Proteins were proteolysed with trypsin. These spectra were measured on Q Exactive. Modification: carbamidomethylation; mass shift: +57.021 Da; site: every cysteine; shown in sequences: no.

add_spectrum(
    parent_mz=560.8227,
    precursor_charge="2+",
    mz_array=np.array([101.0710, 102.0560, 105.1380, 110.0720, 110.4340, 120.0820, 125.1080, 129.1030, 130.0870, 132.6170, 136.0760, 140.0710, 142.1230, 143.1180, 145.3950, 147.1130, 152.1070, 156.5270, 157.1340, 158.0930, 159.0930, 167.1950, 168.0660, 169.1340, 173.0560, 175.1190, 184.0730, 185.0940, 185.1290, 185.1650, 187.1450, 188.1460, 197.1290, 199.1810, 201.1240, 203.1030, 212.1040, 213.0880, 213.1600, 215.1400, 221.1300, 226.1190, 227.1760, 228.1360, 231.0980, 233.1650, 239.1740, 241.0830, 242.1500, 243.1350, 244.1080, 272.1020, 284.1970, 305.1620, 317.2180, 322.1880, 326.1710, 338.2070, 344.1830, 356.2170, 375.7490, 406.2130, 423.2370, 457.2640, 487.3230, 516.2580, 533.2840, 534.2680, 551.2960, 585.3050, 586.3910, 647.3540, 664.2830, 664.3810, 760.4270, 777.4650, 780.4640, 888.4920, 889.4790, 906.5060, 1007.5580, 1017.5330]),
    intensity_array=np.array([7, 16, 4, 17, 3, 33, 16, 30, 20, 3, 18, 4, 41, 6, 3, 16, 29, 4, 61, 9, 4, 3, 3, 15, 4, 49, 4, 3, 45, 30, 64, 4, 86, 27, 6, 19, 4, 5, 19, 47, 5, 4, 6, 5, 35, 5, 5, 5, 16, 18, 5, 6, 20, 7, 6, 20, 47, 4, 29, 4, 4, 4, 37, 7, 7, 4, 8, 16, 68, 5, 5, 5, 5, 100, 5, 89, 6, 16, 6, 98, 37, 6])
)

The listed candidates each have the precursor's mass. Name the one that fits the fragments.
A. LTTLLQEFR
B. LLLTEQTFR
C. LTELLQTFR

Final answer: C, LTELLQTFR.

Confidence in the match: 99%
Peak labels:
664.3810 → y(5)
906.5060 → y(7)
777.4650 → y(6)
197.1290 → b(2)-18
551.2960 → y(4)
187.1450 → a(2)
175.1190 → y(1)
326.1710 → b(3)-18
215.1400 → b(2)
1007.5580 → y(8)
423.2370 → y(3)
231.0980 → internal-TE
120.0820 → imm. F
344.1830 → b(3)
199.1810 → internal-LL-28
322.1880 → y(2)
203.1030 → internal-TE-28
243.1350 → internal-EL
534.2680 → y(4)-17
242.1500 → internal-LQ
102.0560 → imm. E
888.4920 → y(7)-18
158.0930 → y(1)-17
533.2840 → y(4)-18
457.2640 → b(4)
101.0710 → imm. Q
305.1620 → y(2)-17
227.1760 → internal-LL
889.4790 → y(7)-17
213.0880 → internal-TE-18
647.3540 → y(5)-17
406.2130 → y(3)-17
188.1460 → a(2) isotope
338.2070 → internal-ELL-18
356.2170 → internal-ELL